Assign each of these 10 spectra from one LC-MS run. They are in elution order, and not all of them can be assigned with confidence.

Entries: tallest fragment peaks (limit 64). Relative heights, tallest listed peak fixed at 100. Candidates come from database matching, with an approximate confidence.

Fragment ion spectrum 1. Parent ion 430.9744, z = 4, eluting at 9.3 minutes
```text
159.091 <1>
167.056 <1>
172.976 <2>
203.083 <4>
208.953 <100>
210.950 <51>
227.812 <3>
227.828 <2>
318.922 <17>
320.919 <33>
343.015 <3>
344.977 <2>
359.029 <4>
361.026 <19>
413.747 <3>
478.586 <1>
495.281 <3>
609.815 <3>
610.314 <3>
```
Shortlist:
1. TWSKNDYPRIEVGR - fairly confident
Mods: none
Stretches of unproven order: T1-W2, S3-K4, N5-D6, P8-R14
Fragment matches:
mz,ion
159.091,imm. W
413.747,y7^2+
478.586,y12^3+
495.281,y8^2+
609.815,y10^2+
610.314,y10^2+ isotope

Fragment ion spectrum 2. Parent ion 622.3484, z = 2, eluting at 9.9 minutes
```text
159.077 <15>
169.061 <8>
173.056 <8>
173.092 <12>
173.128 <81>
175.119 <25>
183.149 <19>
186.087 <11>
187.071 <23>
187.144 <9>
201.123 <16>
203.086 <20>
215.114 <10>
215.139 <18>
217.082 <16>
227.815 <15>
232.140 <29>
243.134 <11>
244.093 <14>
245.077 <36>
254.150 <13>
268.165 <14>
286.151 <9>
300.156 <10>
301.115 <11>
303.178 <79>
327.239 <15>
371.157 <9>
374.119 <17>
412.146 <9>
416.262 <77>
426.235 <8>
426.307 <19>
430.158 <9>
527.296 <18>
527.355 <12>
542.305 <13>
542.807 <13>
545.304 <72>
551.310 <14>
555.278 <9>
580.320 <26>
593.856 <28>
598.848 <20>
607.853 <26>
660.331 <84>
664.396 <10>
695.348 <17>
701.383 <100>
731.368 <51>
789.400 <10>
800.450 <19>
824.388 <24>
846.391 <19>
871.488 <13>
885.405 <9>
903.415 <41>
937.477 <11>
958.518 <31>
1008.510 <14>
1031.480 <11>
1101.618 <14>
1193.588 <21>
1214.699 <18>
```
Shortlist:
1. ATLSAVPTGDLAK - fairly confident
Mods: none
Stretches of unproven order: A1-T2, P7-K13
Fragment matches:
mz,ion
173.092,b2
201.123,y2-NH3
268.165,b3-H2O
426.235,b5-H2O
527.296,y11-H2O^2+
701.383,y7
800.450,y8
871.488,y9
958.518,y10
Probable second peptide in the scan: KVVVTKDETTIIEGAGDADEIAGR/4 at m/z 622.58, with y1 175.119, y2 232.140, y3 303.178, b3 327.239, y4 416.262, b4 426.307, b5 527.355, y5 545.304, y6 660.331, y7 731.368, y8 846.391, y9 903.415, y11 1031.480, b10 1101.618, b11 1214.699

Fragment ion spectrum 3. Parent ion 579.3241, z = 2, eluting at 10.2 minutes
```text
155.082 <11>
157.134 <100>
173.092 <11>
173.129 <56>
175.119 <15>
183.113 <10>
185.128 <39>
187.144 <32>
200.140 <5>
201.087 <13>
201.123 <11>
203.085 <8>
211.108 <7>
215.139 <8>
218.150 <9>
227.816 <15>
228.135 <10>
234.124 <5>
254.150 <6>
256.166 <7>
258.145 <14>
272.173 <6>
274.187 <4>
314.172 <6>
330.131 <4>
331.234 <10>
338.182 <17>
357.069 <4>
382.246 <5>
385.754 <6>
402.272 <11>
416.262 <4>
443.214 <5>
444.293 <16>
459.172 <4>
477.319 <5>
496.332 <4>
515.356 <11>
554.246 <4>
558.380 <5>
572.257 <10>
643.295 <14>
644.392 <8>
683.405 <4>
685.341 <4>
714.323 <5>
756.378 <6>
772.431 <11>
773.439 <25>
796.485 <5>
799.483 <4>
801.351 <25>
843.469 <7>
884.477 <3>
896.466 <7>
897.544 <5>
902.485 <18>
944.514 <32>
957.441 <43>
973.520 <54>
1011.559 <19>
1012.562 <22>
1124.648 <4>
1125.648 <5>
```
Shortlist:
1. AIAEEELALAK - confident
Mods: none
Stretches of unproven order: A1-I2, A10-K11
Fragment matches:
mz,ion
157.134,a2
185.128,b2
200.140,y2-H2O
201.123,y2-NH3
218.150,y2
256.166,b3
314.172,int(IAE)
330.131,int(AEE)
331.234,y3
402.272,y4
443.214,int(IAEE)
459.172,int(AEEE)
515.356,y5
643.295,b6
644.392,y6
756.378,b7
773.439,y7
884.477,y8-H2O
902.485,y8
973.520,y9

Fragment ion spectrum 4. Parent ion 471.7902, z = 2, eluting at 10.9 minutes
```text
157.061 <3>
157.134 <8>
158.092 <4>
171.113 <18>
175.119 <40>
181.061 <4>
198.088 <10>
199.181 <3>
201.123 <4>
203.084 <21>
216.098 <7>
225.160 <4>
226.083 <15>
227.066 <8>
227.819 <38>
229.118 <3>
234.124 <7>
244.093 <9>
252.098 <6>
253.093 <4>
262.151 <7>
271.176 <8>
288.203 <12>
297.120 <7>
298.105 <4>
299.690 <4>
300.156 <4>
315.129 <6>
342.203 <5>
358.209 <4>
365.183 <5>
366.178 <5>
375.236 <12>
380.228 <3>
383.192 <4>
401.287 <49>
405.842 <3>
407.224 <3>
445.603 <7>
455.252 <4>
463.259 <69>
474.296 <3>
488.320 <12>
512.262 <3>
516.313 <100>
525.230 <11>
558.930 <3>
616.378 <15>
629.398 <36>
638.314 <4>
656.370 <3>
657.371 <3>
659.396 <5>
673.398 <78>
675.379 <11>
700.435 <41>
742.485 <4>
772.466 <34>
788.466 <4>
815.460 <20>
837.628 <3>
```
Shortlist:
1. GLVGQILSR - confident
Mods: none
Stretches of unproven order: G1-L2
Fragment matches:
mz,ion
158.092,y1-NH3
171.113,b2
175.119,y1
262.151,y2
299.690,y5-H2O^2+
358.209,y3-NH3
375.236,y3
488.320,y4
616.378,y5
656.370,y6-NH3
673.398,y6
772.466,y7

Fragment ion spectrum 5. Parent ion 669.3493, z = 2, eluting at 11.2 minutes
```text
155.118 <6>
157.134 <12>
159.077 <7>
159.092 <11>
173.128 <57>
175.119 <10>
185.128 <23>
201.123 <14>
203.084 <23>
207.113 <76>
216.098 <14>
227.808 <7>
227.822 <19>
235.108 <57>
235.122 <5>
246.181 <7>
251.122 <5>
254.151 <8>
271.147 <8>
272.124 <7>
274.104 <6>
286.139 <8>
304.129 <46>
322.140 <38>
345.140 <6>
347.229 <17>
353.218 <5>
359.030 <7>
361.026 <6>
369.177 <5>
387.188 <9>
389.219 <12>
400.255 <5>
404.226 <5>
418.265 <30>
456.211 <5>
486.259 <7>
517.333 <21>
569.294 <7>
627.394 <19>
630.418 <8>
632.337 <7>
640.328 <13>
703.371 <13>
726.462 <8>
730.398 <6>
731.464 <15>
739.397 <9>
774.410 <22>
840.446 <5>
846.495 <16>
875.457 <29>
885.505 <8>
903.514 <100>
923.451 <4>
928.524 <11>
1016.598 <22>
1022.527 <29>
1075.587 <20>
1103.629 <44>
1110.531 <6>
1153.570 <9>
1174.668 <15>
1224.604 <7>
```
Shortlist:
1. IAMFTAAEVAASR - confident
Mods: none
Stretches of unproven order: E8-V9, A10-S12
Fragment matches:
mz,ion
157.134,a2
175.119,y1
185.128,b2
404.226,y4
632.337,y6
703.371,y7
774.410,y8
875.457,y9
1022.527,y10
1153.570,y11
1224.604,y12

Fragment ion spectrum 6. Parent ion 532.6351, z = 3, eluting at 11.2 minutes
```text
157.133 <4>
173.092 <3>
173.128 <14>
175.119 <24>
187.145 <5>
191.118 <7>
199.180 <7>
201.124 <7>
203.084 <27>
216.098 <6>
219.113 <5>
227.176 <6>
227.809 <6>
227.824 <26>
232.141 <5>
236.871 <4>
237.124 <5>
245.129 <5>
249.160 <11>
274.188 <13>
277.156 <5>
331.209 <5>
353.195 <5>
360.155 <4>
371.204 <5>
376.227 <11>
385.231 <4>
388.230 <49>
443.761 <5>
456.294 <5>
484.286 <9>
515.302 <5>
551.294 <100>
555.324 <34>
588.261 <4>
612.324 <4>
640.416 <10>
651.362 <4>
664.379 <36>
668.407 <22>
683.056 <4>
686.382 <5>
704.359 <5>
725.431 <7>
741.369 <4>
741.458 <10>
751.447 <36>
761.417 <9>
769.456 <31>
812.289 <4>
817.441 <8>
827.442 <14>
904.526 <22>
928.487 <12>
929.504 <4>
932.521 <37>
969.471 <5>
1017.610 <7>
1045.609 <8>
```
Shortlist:
1. RVEVALTYIYGVGR - confident
Mods: none
Stretches of unproven order: R1-V4
Fragment matches:
mz,ion
175.119,y1
232.141,y2
249.160,int(YI-CO)
277.156,int(YI)
331.209,y3
371.204,y4-NH3
376.227,b7-H2O^2+
385.231,b7^2+
388.230,y4
456.294,a4
484.286,b4
551.294,y5
555.324,b5
640.416,a6
664.379,y6
668.407,b6
741.458,a7
751.447,b7-H2O
769.456,b7
827.442,y7
904.526,a8
928.487,y8
932.521,b8
1017.610,a9
1045.609,b9

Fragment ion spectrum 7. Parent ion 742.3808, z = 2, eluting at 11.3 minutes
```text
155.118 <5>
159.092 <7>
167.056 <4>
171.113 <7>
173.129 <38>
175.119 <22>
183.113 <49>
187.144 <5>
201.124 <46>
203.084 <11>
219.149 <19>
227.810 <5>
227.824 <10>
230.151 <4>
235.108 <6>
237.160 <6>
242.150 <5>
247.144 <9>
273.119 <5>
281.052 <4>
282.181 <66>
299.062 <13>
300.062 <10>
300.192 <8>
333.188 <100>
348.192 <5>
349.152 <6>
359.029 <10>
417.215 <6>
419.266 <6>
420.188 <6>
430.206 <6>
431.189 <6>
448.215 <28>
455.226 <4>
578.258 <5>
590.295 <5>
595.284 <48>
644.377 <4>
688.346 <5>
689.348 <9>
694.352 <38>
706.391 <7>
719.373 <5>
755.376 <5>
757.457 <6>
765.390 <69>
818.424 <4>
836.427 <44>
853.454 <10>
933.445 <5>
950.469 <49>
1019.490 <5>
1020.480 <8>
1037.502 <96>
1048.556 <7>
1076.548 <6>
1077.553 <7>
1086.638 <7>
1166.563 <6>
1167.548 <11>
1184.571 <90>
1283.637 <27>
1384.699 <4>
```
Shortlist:
1. VTVFSNAAVFDGTR - confident
Mods: none
Stretches of unproven order: G12-T13
Fragment matches:
mz,ion
171.113,int(AV)
173.129,a2
175.119,y1
183.113,b2-H2O
201.124,b2
219.149,int(VF-CO)
235.108,int(FS)
242.150,int(AAV)
247.144,int(VF)
273.119,int(SNA)
282.181,b3-H2O
300.192,b3
333.188,y3
348.192,int(TVF)
349.152,int(FSN)
420.188,int(FSNA)
430.206,y4-H2O
431.189,y4-NH3
448.215,y4
578.258,y5-NH3
595.284,y5
694.352,y6
719.373,b7
765.390,y7
836.427,y8
933.445,y9-NH3
950.469,y9
1019.490,y10-H2O
1020.480,y10-NH3
1037.502,y10
1166.563,y11-H2O
1167.548,y11-NH3
1184.571,y11
1283.637,y12
1384.699,y13

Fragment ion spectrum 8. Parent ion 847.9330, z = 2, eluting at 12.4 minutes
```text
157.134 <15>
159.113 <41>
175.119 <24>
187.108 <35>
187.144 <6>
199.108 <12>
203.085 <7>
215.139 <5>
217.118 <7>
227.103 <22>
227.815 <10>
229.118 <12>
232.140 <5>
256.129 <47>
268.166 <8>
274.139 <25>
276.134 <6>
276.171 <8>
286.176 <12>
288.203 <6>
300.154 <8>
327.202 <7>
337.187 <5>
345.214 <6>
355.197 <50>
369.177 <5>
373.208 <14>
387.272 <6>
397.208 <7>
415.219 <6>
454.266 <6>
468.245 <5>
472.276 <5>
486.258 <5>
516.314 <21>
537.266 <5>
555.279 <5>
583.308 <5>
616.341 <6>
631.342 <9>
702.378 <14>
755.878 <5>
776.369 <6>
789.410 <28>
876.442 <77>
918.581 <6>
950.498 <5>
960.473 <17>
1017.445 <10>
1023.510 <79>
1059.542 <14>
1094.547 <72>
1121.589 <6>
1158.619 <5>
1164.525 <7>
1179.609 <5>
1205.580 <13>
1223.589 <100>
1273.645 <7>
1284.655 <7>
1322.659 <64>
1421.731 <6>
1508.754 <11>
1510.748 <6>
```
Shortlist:
1. SVSVVEAFSSADEVLR - confident
Mods: none
Stretches of unproven order: S1-V2
Fragment matches:
mz,ion
159.113,a2
175.119,y1
187.108,b2
229.118,int(VE)
256.129,b3-H2O
268.166,int(VSV-H2O)
274.139,b3
286.176,int(VSV)
288.203,y2
300.154,int(VEA)
345.214,a4
355.197,b4-H2O
373.208,b4
387.272,y3
415.219,int(SVVE)
454.266,b5-H2O
472.276,b5
516.314,y4
583.308,b6-H2O
631.342,y5
702.378,y6
789.410,y7
876.442,y8
1023.510,y9
1094.547,y10
1205.580,y11-H2O
1223.589,y11
1322.659,y12
1421.731,y13
1508.754,y14

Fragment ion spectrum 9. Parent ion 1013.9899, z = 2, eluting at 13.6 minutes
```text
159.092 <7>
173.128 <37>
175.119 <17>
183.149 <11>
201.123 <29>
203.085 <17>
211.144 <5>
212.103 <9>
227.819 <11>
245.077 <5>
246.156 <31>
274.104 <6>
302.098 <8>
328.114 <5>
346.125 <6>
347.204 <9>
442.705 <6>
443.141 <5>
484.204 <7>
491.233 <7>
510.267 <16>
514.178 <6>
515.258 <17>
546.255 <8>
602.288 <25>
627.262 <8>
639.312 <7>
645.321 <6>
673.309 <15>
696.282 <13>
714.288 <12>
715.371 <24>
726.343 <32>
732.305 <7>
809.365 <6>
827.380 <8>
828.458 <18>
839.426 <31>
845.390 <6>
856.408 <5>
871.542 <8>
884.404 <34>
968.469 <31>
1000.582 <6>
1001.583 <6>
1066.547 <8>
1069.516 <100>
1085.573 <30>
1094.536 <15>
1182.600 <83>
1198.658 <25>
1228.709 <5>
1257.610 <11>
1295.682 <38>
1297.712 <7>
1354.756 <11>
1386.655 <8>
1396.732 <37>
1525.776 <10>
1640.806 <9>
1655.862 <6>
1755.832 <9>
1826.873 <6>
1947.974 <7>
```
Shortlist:
1. SLADDETLLTELSEYTAR - confident
Mods: none
Stretches of unproven order: S1-L2
Fragment matches:
mz,ion
173.128,a2
175.119,y1
201.123,b2
245.077,int(DE)
246.156,y2
302.098,int(ADD)
328.114,int(DET-H2O)
346.125,int(DET)
347.204,y3
484.204,b5-H2O
510.267,y4
639.312,y5
714.288,b7-H2O
726.343,y6
732.305,b7
827.380,b8-H2O
839.426,y7
845.390,b8
968.469,y8
1069.516,y9
1182.600,y10
1295.682,y11
1396.732,y12
1525.776,y13
1640.806,y14
1755.832,y15
1826.873,y16

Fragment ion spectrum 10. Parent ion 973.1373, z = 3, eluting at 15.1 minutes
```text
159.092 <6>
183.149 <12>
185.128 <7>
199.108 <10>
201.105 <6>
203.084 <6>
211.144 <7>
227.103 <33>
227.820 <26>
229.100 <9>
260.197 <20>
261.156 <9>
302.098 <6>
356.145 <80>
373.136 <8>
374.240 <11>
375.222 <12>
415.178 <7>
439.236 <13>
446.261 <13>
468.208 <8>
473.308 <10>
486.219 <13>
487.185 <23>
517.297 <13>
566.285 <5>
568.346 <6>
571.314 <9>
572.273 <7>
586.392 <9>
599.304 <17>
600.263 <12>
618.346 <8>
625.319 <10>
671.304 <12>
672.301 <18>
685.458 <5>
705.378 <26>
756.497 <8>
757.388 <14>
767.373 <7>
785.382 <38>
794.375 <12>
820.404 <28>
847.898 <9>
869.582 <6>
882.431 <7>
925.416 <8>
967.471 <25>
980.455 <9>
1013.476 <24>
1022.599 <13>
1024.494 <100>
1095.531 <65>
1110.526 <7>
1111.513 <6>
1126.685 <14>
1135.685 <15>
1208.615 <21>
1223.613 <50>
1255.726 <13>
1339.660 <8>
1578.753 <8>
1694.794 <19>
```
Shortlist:
1. IAGEDIWPMPIPEEMLAGFDSTAADLK - tentative
2. LAGEDIWPMPIPEEMLAGFDSTAADLK - tentative
Fragment matches (top candidate):
mz,ion
159.092,imm. W
183.149,int(PI-CO)
185.128,b2
199.108,int(PE-CO)
201.105,int(PM-CO)
211.144,int(PI)
227.103,int(PE)
229.100,int(PM)
260.197,y2
302.098,int(GED)
356.145,int(PEE)
373.136,int(AGED)
375.222,y3
415.178,int(WPM)
439.236,int(PMPI)
446.261,y4
468.208,b5-H2O
486.219,b5
487.185,int(PEEM)
517.297,y5
566.285,int(PIPEE)
599.304,b6
618.346,y6
671.304,int(PEEMLA)
705.378,y7
757.388,a7
767.373,b7-H2O
785.382,b7
820.404,y8
847.898,y16^2+
882.431,b8
967.471,y9
1013.476,b9
1024.494,y10
1095.531,y11
1110.526,b10
1208.615,y12
1223.613,b11
1339.660,y13
1578.753,b14
1694.794,y16
Probable second peptide in the scan: VQQTNKPLLIIAEDVEGEALAVLVLNK/3 at m/z 973.22, with y2 261.156, y3 374.240, y4 473.308, y5 586.392, y6 685.458, y7 756.497, y8 869.582, b9 1022.599, y11 1126.685, b10 1135.685, y12 1255.726

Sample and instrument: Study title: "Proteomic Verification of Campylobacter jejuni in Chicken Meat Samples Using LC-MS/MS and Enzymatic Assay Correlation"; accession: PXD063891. Sample conditions: material: bacterial colonies isolated from retail chicken meat; medium: selective agar, microaerobic, 37 °C; extract: whole-cell lysate, in-gel trypsin digest. Protease for the digest: trypsin. Measured on Orbitrap Exploris 240.